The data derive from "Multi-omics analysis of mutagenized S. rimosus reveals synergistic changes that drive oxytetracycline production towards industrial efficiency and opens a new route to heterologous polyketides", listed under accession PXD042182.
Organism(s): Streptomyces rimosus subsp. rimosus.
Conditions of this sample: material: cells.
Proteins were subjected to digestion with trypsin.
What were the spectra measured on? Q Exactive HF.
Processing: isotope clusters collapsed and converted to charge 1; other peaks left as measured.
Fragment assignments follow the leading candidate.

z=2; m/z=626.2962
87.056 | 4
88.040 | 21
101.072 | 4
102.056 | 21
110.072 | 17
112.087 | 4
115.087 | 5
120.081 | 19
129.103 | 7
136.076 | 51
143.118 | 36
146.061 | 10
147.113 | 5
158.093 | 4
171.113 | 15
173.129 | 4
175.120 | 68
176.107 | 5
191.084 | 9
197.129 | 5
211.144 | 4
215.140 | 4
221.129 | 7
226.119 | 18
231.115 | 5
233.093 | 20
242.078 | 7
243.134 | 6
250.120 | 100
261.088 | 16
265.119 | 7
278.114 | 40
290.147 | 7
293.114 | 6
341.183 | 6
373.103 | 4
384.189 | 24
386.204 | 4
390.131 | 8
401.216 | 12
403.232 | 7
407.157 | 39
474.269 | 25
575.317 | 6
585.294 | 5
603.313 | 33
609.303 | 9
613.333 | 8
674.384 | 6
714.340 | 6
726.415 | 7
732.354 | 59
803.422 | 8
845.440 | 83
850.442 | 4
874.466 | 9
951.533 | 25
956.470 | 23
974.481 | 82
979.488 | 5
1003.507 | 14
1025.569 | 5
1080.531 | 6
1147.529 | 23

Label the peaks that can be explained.
y1: 175.12
y2: 290.15
y3: 403.23
y4: 474.27
y5: 603.31
y6: 732.35
y7: 845.44
y8: 974.48
b2: 278.11
b3: 407.16
y1-NH3: 158.09
y3-NH3: 386.20
y6-H2O: 714.34
y8-H2O: 956.47
b2-NH3: 261.09
b3-NH3: 390.13
a1: 87.06
a2: 250.12
int. EL-CO: 215.14
int. EL: 243.13
int. YE-CO: 265.12
int. YE: 293.11
immonium D: 88.04
immonium E: 102.06
immonium R-NH3: 112.09
immonium Y: 136.08

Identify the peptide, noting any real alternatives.
NYELEEALDR, probability 0.99

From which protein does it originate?
UTP--glucose-1-phosphate uridylyltransferase (gtaB, A0ABY3Z6V7), residues 94 to 103.

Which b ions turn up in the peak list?
b2 and b3.

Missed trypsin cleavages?
Missed cleavages: none.